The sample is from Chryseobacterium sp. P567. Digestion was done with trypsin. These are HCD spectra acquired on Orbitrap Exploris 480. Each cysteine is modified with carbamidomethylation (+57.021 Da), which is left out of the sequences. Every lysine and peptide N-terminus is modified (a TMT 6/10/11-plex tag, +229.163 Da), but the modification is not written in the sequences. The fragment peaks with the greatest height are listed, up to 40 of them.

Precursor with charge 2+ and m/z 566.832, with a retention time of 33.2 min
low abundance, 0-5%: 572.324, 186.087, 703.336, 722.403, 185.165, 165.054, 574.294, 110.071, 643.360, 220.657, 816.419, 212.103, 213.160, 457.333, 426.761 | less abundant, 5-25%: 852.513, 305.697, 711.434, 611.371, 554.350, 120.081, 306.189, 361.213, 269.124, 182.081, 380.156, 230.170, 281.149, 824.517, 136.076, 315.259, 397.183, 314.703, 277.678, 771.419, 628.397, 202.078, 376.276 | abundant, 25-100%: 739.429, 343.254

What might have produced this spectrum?
* IPNGQIVY: very strong

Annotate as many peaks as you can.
{"136.076": "imm Y", "182.081": "y(1)", "185.165": "internal IV-CO", "186.087": "internal GQ", "212.103": "internal PN", "213.160": "internal IV", "230.170": "cleaved tag", "269.124": "internal PNG", "281.149": "y(2)", "315.259": "a(1)", "343.254": "b(1)", "397.183": "internal PNGQ", "554.350": "b(3)", "611.371": "b(4)", "711.434": "a(5)", "722.403": "b(5)-NH3", "739.429": "b(5)", "824.517": "a(6)", "852.513": "b(6)"}